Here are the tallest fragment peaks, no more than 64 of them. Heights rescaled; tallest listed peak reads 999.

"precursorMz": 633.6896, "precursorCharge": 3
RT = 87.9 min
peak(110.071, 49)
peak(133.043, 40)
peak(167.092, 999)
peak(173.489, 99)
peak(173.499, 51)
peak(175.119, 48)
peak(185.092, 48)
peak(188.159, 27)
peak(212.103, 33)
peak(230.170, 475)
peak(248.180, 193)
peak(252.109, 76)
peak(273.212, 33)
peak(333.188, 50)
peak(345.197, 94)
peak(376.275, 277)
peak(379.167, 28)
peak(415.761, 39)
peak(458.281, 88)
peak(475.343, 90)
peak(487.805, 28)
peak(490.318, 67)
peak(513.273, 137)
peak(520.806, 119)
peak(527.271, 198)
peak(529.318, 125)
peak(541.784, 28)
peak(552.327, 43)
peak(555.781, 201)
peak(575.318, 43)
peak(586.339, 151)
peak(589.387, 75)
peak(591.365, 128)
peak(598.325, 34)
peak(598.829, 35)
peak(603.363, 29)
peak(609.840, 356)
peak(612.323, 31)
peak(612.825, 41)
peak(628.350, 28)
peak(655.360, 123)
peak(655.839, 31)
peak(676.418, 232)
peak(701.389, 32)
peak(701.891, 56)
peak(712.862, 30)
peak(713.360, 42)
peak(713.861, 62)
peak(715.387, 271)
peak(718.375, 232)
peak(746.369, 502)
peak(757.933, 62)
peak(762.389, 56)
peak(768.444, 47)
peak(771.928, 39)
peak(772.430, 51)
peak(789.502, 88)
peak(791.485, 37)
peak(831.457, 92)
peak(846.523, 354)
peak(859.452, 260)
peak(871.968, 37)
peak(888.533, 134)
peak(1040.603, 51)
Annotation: 376.28: y1; 475.34: y2; 589.39: y3; 676.42: y4; 789.50: y5; 846.52: y6; 1040.60: y7; 520.81: y7²⁺; 345.20: b1; 458.28: b2; 529.32: b3; 586.34: b4; 746.37: b5; 859.45: b6; 527.27: b7²⁺; 555.78: b8²⁺; 612.32: b9²⁺; 655.84: b10²⁺; 712.86: b11²⁺; 762.39: b12²⁺; 718.38: a5; 831.46: a6; 252.11: int(H(cam)G); 110.07: immonium H; 133.04: immonium C(cam); 230.17: whole tag; 612.83: b9²⁺ M+1; 713.36: b11²⁺ M+1; 713.86: b11²⁺ M+2
Sequences that fit:
#1 (tmt)-DLAGC(cam)IH(cam)GLSNVK(tmt), 90%
PTMs: a TMT 6/10/11-plex tag on the N-terminus, carbamidomethylation on C5, carbamidomethylation on H7 and a TMT 6/10/11-plex tag on K13; Elemental formula: C76[13C]8H141N21[15N]2O24S; Precursor mass error: +1.1 ppm; Share of listed intensity explained: 54%; Bonds covered: 12 of 12; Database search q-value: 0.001; Precursor neutral mass: 1898.047 Da

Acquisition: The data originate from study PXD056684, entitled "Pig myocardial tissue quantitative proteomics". Taxonomy: Sus scrofa domesticus. Protease: trypsin. The fragmentation method was HCD, and the measurements were made on Orbitrap Fusion.